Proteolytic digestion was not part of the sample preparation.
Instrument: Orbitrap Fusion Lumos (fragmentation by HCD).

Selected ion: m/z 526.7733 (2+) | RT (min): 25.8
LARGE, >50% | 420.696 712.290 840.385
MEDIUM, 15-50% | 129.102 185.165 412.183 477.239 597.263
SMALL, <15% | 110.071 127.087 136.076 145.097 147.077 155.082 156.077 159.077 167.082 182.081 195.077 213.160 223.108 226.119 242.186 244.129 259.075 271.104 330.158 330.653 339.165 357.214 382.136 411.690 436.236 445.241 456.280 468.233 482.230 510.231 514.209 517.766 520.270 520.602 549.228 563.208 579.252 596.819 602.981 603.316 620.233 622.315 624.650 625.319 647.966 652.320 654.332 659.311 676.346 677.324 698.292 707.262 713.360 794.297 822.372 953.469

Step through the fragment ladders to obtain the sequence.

The precursor appears at m/z 526.7733 with charge 2+; its neutral mass is 1051.532 Da.

y series, read from the C-terminus, beginning at water plus a proton (19.018):
y1 182.081: +163.063 = Y
y(n) 510.231: +328.150 = a gap, left open
y(n) 597.263: +87.032 = S
y(n) 712.290: +115.027 = D
y(n) 840.385: +128.095 = K
y(n) 953.469: +113.084 = L/I
Intact peptide (MH+) less the final y ion: 99.07 = V

b ladder from the N-terminus, baseline proton = 1.007:
b2 213.160: +212.153 = a gap that may be L/I + V (this step gives no order)
b4 456.280: +243.120 = a gap that may be D + K, or G + W, or R + S (this step gives no order)

Putting the steps together: VLKDS(328.150 Da)Y. This is not a full sequence. L stands for leucine or isoleucine, which have the same mass.

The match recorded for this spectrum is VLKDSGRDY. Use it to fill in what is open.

The gap of 328.150 is GRD, calculated 328.150.
Total: 1051.530 Da calculated, 1051.532 Da from the precursor.

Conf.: confident, 99%
Peak labels:
182.081 → y1
510.231 → y4
597.263 → y5
712.290 → y6
840.385 → y7
420.696 → y7^2+
953.469 → y8
477.239 → y8^2+
213.160 → b2
456.280 → b4
436.236 → b8^2+
579.252 → y5-H2O
822.372 → y7-H2O
411.690 → y7-H2O^2+
412.183 → y7-NH3^2+
468.233 → y8-H2O^2+
185.165 → a2
517.766 → p-H2O^2+
242.186 → int(LK)
244.129 → int(KD)
357.214 → int(LKD)
136.076 → Imm-Y